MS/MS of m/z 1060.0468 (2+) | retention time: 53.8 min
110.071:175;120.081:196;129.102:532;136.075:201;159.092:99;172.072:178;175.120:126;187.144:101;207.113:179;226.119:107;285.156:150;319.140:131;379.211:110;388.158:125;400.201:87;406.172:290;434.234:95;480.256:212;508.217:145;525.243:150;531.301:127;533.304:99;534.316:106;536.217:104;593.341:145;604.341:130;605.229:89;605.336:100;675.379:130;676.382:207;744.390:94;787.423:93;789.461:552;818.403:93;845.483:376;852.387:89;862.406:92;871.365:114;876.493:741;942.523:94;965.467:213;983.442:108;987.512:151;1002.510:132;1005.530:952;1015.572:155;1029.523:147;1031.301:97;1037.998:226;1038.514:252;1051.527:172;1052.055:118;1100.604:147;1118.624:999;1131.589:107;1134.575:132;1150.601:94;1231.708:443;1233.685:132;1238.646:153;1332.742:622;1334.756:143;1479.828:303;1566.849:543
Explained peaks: y10 1118.624, y9 1005.530, y8 876.493, y12 1332.742, y7 789.461, y14 1566.849, y11 1231.708, y13 1479.828, b4 406.172, y4 480.256, Imm-F 120.081, a2 207.113, int. NG 172.072, prec-NH3^2+ 1051.527, y9-H2O 987.512, y10-H2O 1100.604, y5 593.341, int. FNG 319.140, y6-NH3 675.379, y1 175.120, b4-H2O 388.158, b8-NH3 871.365, y3 379.211, b5-NH3 536.217
Possible peptides:
  SFNGFSFTLIESPVLTGFR, 0.99
Precursor error: +0.2 ppm; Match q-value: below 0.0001; Protein match: non-specific serine/threonine protein kinase (Amuc_1421, B2UKX1); Residues: 496-514; Neutral mass: 2118.079 Da

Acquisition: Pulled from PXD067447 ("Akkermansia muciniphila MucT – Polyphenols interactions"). The sample was obtained from Akkermansia muciniphila ATCC BAA-835. The proteins were cleaved with trypsin. Acquisition: HCD on Orbitrap Exploris 480.